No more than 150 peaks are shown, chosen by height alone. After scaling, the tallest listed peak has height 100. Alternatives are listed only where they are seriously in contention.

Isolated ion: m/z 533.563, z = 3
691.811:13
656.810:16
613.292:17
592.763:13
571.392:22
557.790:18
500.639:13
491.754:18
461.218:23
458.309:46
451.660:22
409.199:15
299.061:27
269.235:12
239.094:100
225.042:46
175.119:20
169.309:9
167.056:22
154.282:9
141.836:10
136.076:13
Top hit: unknown
Precursor neutral mass: 1597.667 Da

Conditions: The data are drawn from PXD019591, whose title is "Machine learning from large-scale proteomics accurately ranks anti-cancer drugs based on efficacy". The sample was obtained from Homo sapiens. Conditions of this sample: material: cancer cell line. Proteins were subjected to digestion with trypsin. What were the spectra measured on? Q Exactive Plus.